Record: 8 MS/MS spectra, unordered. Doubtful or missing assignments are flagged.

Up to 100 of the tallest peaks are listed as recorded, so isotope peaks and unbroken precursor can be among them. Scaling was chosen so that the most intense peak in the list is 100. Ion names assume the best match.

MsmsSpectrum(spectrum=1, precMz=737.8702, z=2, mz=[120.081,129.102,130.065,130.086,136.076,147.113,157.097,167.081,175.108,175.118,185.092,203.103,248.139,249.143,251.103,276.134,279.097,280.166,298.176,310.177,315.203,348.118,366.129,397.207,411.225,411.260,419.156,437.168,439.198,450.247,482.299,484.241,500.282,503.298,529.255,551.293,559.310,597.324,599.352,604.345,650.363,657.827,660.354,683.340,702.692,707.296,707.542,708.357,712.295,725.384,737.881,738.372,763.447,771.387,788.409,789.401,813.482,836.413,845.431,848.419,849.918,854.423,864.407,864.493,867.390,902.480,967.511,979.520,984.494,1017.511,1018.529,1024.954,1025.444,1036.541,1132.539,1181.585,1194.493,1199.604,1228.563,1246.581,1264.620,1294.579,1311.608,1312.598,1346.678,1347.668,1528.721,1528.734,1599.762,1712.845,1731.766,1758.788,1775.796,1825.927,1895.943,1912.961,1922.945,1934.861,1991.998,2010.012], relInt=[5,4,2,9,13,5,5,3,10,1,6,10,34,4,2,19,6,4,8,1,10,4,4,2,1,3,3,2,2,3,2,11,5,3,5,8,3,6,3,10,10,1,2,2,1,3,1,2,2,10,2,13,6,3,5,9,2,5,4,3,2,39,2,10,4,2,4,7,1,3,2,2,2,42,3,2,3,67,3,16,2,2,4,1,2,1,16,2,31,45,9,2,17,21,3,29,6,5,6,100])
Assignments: 1199.604: y11, 1036.541: y10, 248.139: a2, 276.134: b2, 136.076: immonium Y, 864.493: y8, 650.363: y6, 551.293: y5, 979.520: y9, 763.447: y7, 120.081: immonium F, 249.143: a2 M+1, 450.247: y4, 437.168: YGDT internal, 439.198: b3, 1346.678: y12, 712.295: b6, 1018.529: y10-H2O, 1181.585: y11-H2O, 175.118: y1
Best hit: (cam)-AFYGDTLVTGFAR (leaning)
Measured neutral mass: 1473.726 Da

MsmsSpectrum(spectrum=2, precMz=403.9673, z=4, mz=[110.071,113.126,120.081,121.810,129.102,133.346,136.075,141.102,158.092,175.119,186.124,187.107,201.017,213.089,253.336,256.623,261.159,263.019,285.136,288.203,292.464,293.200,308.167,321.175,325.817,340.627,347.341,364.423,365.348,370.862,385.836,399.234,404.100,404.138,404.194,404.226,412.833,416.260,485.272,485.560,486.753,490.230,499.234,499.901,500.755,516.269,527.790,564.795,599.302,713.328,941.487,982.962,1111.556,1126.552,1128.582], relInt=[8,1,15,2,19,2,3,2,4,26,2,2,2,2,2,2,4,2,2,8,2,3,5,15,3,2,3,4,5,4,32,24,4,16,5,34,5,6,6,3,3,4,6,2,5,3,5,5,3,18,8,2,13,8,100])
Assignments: 1128.582: y9, 175.119: y1, 399.234: y3-NH3, 713.328: PHLVLD(ca) internal, 120.081: b3-H2O++, 1111.556: y9-NH3, 288.203: y2, 110.071: immonium H, 485.272: b5, 416.260: y3, 564.795: y9++, 158.092: y1-NH3, 599.302: b11++, 516.269: y8++, 186.124: GK internal
Best hit: AGKLDPHLVLDQLR, carrying a calcium ion in place of two protons (+37.947 Da) at an undetermined site (tentative)
Measured neutral mass: 1611.840 Da

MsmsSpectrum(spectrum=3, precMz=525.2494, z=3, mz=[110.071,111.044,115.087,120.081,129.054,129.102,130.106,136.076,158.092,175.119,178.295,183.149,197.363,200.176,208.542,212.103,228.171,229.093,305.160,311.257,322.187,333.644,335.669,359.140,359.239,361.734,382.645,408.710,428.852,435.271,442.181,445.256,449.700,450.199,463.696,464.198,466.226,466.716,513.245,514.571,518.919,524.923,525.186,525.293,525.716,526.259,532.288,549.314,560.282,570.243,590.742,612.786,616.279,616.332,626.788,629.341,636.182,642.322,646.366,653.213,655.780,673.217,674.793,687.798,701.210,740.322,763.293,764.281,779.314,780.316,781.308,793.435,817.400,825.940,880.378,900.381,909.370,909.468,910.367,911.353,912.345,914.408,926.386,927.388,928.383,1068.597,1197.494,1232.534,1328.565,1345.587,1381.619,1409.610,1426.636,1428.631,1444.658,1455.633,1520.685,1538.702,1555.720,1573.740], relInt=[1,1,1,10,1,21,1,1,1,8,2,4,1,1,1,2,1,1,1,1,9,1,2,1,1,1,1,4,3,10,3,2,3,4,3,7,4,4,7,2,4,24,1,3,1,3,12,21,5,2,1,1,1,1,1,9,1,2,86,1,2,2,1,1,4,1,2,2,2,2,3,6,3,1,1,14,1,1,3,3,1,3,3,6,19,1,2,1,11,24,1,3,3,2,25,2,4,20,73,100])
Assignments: 1573.740: precursor, 646.366: y5, 549.314: y4, 928.383: b8, 900.381: a8, 532.288: y4-NH3, 1328.565: y11-H2O, 435.271: y3, 120.081: immonium F, 629.341: y5-NH3, 322.187: y2, 175.119: y1, 793.435: y6, 466.716: y7++, 910.367: b8-H2O, 914.408: y7-H2O, 911.353: b8-NH3, 781.308: b7, 764.281: b7-NH3, 763.293: b7-H2O, 570.243: b10++, 642.322: b6, 1232.534: y10, 1381.619: b12-H2O, 228.171: b2, 382.645: b7-NH3++, 305.160: y2-NH3, 158.092: y1-NH3, 200.176: a2, 626.788: b11++
Best hit: KVNNADDFPNLFR, carrying an aluminium ion in place of three protons (+23.958 Da) at an undetermined site (fairly confident)
Measured neutral mass: 1572.726 Da

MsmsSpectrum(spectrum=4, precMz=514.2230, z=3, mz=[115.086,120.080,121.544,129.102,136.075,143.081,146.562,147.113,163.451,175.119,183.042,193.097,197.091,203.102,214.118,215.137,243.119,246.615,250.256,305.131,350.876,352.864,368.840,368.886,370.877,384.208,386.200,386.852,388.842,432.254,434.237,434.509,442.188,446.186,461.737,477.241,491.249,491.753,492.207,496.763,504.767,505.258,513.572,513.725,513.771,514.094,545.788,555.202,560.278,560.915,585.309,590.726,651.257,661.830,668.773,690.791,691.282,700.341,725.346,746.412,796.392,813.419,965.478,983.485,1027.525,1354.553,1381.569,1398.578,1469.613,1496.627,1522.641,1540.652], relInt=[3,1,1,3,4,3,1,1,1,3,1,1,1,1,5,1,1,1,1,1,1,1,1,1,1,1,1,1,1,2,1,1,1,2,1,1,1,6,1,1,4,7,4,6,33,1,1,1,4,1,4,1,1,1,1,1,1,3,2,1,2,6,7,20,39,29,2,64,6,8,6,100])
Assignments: -
Best hit: unassigned
Measured neutral mass: 1539.647 Da

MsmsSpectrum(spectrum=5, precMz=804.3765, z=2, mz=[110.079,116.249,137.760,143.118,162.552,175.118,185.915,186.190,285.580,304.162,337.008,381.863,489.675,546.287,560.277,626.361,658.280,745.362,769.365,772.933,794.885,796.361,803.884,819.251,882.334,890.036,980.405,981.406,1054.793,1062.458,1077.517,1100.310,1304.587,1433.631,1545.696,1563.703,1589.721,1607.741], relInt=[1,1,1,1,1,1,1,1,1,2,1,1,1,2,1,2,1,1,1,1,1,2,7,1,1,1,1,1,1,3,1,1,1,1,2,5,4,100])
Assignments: 1607.741: precursor, 1062.458: b9, 546.287: y4, 304.162: y2, 1304.587: b11, 175.118: y1, 1433.631: b12, 1077.517: y9
Best hit: NKHEAMITDLEER + a sodium ion in place of a proton (+21.982 Da) (site open) (tentative)
Measured neutral mass: 1606.738 Da

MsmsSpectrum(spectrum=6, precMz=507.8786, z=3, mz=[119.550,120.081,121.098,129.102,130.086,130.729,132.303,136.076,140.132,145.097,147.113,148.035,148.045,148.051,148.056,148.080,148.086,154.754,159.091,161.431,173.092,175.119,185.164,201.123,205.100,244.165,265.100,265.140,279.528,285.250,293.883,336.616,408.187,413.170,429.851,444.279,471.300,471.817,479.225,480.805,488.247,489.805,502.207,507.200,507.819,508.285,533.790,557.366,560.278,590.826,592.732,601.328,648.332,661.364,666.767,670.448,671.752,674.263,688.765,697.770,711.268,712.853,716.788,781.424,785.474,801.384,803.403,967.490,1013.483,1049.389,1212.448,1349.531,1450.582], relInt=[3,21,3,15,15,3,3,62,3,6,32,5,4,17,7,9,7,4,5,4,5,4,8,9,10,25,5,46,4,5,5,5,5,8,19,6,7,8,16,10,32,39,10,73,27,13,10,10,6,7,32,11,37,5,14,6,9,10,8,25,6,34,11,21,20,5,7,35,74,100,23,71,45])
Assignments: -
Best hit: unassigned
Measured neutral mass: 1520.614 Da

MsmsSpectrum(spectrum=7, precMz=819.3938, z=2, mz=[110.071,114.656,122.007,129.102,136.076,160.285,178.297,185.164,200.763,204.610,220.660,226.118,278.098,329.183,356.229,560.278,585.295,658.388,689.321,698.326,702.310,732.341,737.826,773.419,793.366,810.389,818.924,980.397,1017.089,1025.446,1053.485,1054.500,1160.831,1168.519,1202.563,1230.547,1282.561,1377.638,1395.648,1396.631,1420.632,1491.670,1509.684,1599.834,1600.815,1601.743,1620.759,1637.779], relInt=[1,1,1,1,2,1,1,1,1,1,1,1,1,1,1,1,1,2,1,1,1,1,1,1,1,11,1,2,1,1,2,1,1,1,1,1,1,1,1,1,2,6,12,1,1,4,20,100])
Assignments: 1637.779: precursor, 810.389: precursor-H2O++, 1491.670: b13, 658.388: y6, 1420.632: b12, 980.397: b8, 1053.485: y9, 1282.561: y11, 1395.648: y12, 129.102: y1-H2O, 356.229: b3, 773.419: y7, 702.310: b12-NH3++, 226.118: b2-NH3, 1377.638: y12-H2O, 737.826: b13-NH3++, 698.326: y12++, 585.295: b5, 1168.519: y10, 689.321: y12-H2O++, 329.183: y3-NH3
Best hit: NKLNDLEDALQQAK, carrying a calcium ion in place of two protons (+37.947 Da) at an undetermined site (tentative)
Measured neutral mass: 1636.773 Da

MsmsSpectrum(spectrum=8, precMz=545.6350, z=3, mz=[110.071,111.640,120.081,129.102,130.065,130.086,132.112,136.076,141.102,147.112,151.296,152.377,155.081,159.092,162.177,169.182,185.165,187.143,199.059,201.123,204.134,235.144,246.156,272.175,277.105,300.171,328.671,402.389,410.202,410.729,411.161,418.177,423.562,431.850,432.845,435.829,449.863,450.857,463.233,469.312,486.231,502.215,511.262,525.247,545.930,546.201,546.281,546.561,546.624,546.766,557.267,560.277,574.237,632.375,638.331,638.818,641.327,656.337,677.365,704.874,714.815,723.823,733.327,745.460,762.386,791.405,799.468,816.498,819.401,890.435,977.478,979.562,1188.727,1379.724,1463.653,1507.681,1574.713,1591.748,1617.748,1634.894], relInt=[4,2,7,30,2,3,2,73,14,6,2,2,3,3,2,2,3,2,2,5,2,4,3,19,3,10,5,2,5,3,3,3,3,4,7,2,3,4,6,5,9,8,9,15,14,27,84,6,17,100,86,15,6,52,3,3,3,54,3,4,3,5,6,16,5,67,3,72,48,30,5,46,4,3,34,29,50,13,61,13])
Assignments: 557.267: y5, 136.076: immonium Y, 816.498: b7, 656.337: y6, 632.375: b5, 819.401: y7, 979.562: b8, 890.435: y8, 129.102: y1-H2O, 745.460: b6, 1634.894: precursor, 486.231: y4, 147.112: y1, 328.671: y6++, 469.312: b4, 410.202: y7++, 110.071: immonium H, 130.086: y1-NH3, 799.468: b7-NH3, 638.818: y11-H2O++, 638.331: y6-H2O, 411.161: AS(fo)SH internal
Best hit: KVIQYLAYVAS(fo)SHK (tentative); else KVIQYLAYVASS(fo)HK (tentative)
The fragments leave the site open.
Measured neutral mass: 1633.883 Da

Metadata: The sample was sourced from Homo sapiens. For digestion, trypsin was used. For these measurements the instrument was Orbitrap Fusion Lumos. The peak lists were processed by MaxQuant, which moves fragments of known charge to their 1+ m/z.